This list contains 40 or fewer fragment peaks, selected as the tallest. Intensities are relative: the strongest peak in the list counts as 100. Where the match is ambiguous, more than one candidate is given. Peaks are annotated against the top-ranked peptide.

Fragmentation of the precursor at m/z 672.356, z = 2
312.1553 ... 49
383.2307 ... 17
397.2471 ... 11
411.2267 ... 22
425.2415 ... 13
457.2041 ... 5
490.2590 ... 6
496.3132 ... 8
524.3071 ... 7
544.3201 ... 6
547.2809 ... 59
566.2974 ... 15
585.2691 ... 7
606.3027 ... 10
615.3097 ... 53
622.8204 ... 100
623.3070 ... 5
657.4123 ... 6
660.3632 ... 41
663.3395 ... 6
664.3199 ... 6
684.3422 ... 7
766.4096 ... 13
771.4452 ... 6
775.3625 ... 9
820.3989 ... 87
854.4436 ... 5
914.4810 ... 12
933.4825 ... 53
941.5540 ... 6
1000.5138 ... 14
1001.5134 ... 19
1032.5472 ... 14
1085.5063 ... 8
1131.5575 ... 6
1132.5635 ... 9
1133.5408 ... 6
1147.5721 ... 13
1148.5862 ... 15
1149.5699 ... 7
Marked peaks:
  312.1553 b3+
  383.2307 a4+
  411.2267 b4+
  425.2415 internal-PDVI
  490.2590 y4+
  496.3132 a5+
  524.3071 b5+
  547.2809 y5+
  585.2691 internal-PDVIC[+57.0215]
  622.8204 y11++
  660.3632 y6+
  663.3395 p-H2O++
  684.3422 b6+
  820.3989 y7+
  854.4436 b8+
  933.4825 y8+
  1032.5472 y9+
  1147.5721 y10+
Candidate peptides:
1. VPDVIC[+57.0215]IGVESR (very high, 99%)
Monoisotopic mass: 1342.6915 Da
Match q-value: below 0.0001
Precursor neutral mass: 1342.697 Da

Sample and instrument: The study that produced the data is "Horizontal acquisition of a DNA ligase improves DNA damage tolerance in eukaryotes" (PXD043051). The analysed material came from Adineta vaga. Sample details: material: whole animal soluble protein extract. The proteins were cleaved with trypsin. The peptides were measured on timsTOF Pro.